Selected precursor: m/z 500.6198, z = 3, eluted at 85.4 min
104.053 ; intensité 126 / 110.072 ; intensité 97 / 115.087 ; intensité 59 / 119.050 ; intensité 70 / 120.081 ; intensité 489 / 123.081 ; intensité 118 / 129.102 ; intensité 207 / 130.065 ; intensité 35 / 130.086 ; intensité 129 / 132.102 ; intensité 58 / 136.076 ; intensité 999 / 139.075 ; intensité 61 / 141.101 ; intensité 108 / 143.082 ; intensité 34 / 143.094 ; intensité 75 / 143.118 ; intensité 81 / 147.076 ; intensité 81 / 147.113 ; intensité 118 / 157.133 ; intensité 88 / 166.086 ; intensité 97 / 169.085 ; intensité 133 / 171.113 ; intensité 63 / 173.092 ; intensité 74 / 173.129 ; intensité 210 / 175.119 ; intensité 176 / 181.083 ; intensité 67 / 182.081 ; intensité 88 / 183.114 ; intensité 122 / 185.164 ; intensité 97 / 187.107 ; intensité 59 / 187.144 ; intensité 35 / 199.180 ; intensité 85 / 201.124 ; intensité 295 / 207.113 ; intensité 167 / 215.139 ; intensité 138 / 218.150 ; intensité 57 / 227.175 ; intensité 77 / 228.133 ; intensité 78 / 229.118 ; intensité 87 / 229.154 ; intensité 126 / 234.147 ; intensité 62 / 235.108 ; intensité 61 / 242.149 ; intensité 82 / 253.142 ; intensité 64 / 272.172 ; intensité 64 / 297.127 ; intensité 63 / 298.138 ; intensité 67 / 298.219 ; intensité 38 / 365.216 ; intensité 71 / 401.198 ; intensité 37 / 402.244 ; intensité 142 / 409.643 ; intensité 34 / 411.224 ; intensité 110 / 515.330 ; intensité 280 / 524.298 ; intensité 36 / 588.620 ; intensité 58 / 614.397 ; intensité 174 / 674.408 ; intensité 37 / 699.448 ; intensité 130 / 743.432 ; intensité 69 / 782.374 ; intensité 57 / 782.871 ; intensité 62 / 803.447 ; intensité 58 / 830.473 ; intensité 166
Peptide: EVSLLQSEVINLR (99%)
Calculated monoisotopic mass: 1498.8355 Da
Precursor error: +1.4 ppm
Cleavages seen: 7 of 12
Source protein: non-specific serine/threonine protein kinase (GL50803_00113553, A8BLC3)
Residues: 50-62
Protein's organism: Giardia intestinalis
Stretches of unproven order: E1-V2, S3-Q6, N11-L12
Labelled peaks:
175.119: y1
402.244: y3
515.330: y4
614.397: y5
743.432: y6
830.473: y7
229.118: b2
298.138: b3-H2O
411.224: b4-H2O
524.298: b5-H2O
201.124: a2

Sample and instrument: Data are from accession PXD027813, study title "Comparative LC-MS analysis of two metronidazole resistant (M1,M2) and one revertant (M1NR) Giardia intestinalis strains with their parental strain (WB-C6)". The analysed material came from Giardia lamblia ATCC 50803. Sample details: material: trophozoite cells; medium: TYI-S-33; strain: WB-C6; genotype: parental, metronidazole sensitive. The protein sample was treated with trypsin for digestion. Mass spectrometer Q Exactive Plus, fragmentation HCD.